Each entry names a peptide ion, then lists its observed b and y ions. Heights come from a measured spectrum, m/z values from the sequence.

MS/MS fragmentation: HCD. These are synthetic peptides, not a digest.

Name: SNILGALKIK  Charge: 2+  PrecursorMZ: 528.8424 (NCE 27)
147.113=0.110 y1,
202.082=0.920 b2,
260.197=0.110 y2,
315.166=0.760 b3,
371.763=0.030 y7^2+,
388.292=0.070 y3,
428.250=0.100 b4,
428.305=0.130 y8^2+,
485.326=0.040 y9^2+,
501.376=0.060 y4,
556.309=0.040 b6,
572.413=0.090 y5,
629.434=1.000 y6,
669.393=0.030 b7,
742.519=0.800 y7,
797.488=0.020 b8,
855.603=0.180 y8,
910.572=0.080 b9

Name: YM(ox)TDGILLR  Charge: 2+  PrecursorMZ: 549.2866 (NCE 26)
175.119=0.050 y1,
288.203=0.050 y2,
311.106=0.320 b2,
401.287=0.110 y3,
412.154=0.050 b3,
467.755=0.100 y8^2+,
514.371=0.030 y4,
527.181=0.040 b4,
571.393=0.190 y5,
686.420=0.180 y6,
697.286=0.010 b6,
787.467=1.000 y7,
934.503=0.070 y8

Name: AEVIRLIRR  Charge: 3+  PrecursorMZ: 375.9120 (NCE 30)
175.119=0.623 y1,
201.087=0.377 b2,
300.155=0.038 b3,
357.248=0.057 y5^2+,
413.790=0.226 y6^2+,
444.304=0.038 y3,
463.325=1.000 y7^2+,
476.309=0.076 b8^2+,
527.846=0.849 y8^2+,
682.425=0.038 b6

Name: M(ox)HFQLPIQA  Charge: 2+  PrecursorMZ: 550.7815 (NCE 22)
218.114=0.440 y2,
285.102=0.020 b2,
331.198=0.020 y3,
337.160=0.030 b5^2+,
385.686=0.650 b6^2+,
428.250=0.370 y4,
432.170=0.020 b3,
442.228=0.210 b7^2+,
506.258=0.460 b8^2+,
541.334=0.030 y5,
560.229=0.100 b4,
673.313=1.000 b5,
770.365=0.040 b6,
883.449=0.860 b7,
1011.508=0.010 b8

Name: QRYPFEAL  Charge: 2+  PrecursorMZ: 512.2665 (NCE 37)
132.102=0.910 y1,
203.139=0.490 y2,
285.167=0.290 b2,
411.201=0.130 b6^2+,
448.230=0.640 b3,
692.352=0.660 b5,
821.394=1.000 b6,
892.431=0.260 b7

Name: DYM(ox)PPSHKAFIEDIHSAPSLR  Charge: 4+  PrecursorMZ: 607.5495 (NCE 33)
175.119=0.129 y1,
272.166=0.024 y5^2+,
279.098=0.224 b2,
288.203=0.024 y2,
384.212=0.482 y7^2+,
426.133=0.165 b3,
440.754=0.341 y8^2+,
472.288=0.259 y4,
498.267=0.082 y9^2+,
528.623=0.024 y14^3+,
543.325=0.271 y5,
562.788=0.082 y10^2+,
574.309=0.035 y15^3+,
603.320=0.071 y16^3+,
619.330=0.094 y11^2+,
630.357=0.882 y6,
635.671=0.212 y17^3+,
668.022=1.000 y18^3+,
692.865=0.082 y12^2+,
717.034=0.177 y19^3+,
728.383=0.177 y13^2+,
767.416=0.329 y7,
771.388=0.012 y20^3+,
774.345=0.024 b13^2+,
792.431=0.082 y14^2+,
860.960=0.035 y15^2+,
880.500=0.047 y8,
953.003=0.071 y17^2+,
972.424=0.035 b8,
995.527=0.047 y9,
1001.529=0.012 y18^2+,
1124.569=0.082 y10,
1237.654=0.035 y11,
1455.759=0.024 y13

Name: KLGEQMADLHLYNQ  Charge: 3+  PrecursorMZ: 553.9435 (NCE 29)
147.076=0.730 y1,
242.186=0.070 b2,
261.119=0.140 y2,
278.658=0.100 b5^2+,
299.208=0.020 b3,
344.178=0.030 b6^2+,
379.697=0.020 b7^2+,
424.183=0.020 y3,
428.250=0.110 b4,
437.210=0.070 b8^2+,
556.309=0.630 b5,
562.282=1.000 b10^2+,
618.824=0.880 b11^2+,
674.326=0.030 y5,
687.349=0.400 b6,
700.356=0.510 b12^2+,
757.377=0.820 b13^2+,
758.387=0.670 b7,
873.413=0.210 b8,
902.437=0.060 y7,
973.474=0.020 y8,
986.498=0.180 b9,
1123.556=0.080 b10

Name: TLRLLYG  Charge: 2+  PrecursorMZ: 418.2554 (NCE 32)
215.139=0.030 b2,
239.103=0.320 y2,
242.666=0.040 b4^2+,
371.240=0.290 b3,
484.324=0.370 b4,
597.408=1.000 b5,
621.372=0.240 y5,
734.456=0.070 y6,
760.472=0.060 b6

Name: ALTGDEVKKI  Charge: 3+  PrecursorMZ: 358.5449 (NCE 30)
132.102=0.500 y1,
185.128=0.480 b2,
244.184=0.090 y4^2+,
260.197=0.670 y2,
308.705=0.100 y5^2+,
366.219=0.310 y6^2+,
388.292=0.530 y3,
394.729=0.630 y7^2+,
445.253=1.000 y8^2+,
471.766=0.040 b9^2+,
487.360=0.210 y4,
616.403=0.170 y5,
731.430=0.310 y6,
788.451=0.460 y7,
889.499=0.120 y8